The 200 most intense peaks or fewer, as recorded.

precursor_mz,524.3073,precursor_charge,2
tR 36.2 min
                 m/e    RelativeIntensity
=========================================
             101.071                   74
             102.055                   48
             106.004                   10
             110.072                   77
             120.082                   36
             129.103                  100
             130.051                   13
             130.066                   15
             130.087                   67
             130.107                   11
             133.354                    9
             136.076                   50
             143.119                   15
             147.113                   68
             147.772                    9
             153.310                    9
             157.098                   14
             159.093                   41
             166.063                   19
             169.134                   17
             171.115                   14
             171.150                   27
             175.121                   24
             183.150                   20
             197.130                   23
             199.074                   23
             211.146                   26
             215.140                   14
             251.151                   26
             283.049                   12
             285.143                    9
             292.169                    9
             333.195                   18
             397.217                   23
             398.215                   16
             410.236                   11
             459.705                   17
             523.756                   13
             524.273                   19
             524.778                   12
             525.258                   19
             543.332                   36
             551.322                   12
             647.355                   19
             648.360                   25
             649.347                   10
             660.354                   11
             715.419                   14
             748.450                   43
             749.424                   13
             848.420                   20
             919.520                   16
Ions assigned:
| m/z | ion |
|---|---|
| 147.113 | y1 |
| 333.195 | y2 |
| 543.332 | y4 |
| 919.520 | y7 |
| 292.169 | b2 |
| 715.419 | b6 |
| 129.103 | y1-H2O |
| 130.087 | y1-NH3 |
| 136.076 | imm Y |
| 159.093 | imm W |
Match: KYNVPLWK
How sure: near certain
Modifications: none | Intensity explained: 32% | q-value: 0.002 | From protein: Cytochrome c oxidase assembly protein COX18, mitochondrial (COX18, P53239) | Neutral mass: 1046.600 Da | Order not shown by the fragments: N3-V4, P5-L6

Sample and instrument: The biological source of the sample is Saccharomyces cerevisiae. Recorded for this sample: material: mitochondria; genotype: fmp40 deletion; method: Orbitrap Exploris 480, DDA positive mode. Protease for the digest: trypsin. Peptide fragmentation: HCD.